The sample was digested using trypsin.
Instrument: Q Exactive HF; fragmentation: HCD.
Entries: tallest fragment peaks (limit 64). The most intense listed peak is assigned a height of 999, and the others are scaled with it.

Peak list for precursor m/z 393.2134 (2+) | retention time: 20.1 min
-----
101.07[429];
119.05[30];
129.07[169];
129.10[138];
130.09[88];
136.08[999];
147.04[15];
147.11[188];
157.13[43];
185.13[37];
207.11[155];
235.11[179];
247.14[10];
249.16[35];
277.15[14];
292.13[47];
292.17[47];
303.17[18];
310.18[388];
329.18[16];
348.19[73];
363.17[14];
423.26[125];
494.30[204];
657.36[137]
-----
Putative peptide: GAYAIYK - very high, 99%
Molecular formula: C38H56N8O10 | Calculated monoisotopic mass: 784.4119 Da | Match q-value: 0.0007 | Measured neutral mass: 784.412 Da | Residues the ladder does not order: G1-A2
Fragment annotation: 147.11 y1 | 310.18 y2 | 423.26 y3 | 494.30 y4 | 657.36 y5 | 329.18 y5^2 | 129.07 b2 | 292.13 b3 | 363.17 b4 | 129.10 y1-H2O | 130.09 y1-NH3 | 292.17 y2-H2O | 101.07 a2 | 157.13 AI-CO internal | 185.13 AI internal | 207.11 AY-CO internal | 235.11 AY internal | 249.16 IY-CO internal | 277.15 IY internal | 348.19 YAI internal | 136.08 immonium Y